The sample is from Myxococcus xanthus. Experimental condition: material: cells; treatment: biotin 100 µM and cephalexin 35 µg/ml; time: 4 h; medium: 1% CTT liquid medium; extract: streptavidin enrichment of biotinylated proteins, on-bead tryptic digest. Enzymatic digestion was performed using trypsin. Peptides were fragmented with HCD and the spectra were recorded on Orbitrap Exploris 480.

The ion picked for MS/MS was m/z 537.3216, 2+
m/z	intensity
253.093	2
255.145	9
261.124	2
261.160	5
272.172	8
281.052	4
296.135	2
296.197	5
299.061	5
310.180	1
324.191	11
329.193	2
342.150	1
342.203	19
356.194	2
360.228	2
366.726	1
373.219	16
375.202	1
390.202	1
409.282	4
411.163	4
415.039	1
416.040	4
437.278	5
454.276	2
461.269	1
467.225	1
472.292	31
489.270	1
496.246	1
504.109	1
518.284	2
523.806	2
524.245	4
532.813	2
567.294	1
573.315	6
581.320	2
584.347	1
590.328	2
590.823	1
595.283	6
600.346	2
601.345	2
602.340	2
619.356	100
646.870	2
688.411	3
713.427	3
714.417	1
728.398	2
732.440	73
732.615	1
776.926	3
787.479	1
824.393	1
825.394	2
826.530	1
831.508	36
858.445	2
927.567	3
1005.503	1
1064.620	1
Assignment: ELVIFVTPR
Match probability: 99%
Modified residues: none
Formula: C51H84N12O13
Precursor mass error: +0.5 ppm
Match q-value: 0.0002
Precursor neutral mass: 1072.629 Da
Residues the ladder does not order: E1-L2, P8-R9
Fragment annotation: 272.172 is y(2), 373.219 is y(3), 472.292 is y(4), 619.356 is y(5), 310.180 is y(5)^2+, 732.440 is y(6), 366.726 is y(6)^2+, 831.508 is y(7), 342.203 is b(3), 255.145 is y(2)-NH3, 356.194 is y(3)-NH3, 454.276 is y(4)-H2O, 601.345 is y(5)-H2O, 927.567 is y(8)-NH3, 324.191 is b(3)-H2O, 437.278 is b(4)-H2O, 584.347 is b(5)-H2O, 261.160 is int IF, 360.228 is int VIF
Probably mixed in: SHADLAPYIDHTLLKPEAR/4 at m/z 537.54, with 296.135 is b(3), 411.163 is b(4), 524.245 is b(5), 595.283 is b(6), 600.346 is y(5), 713.427 is y(6), 1064.620 is y(9)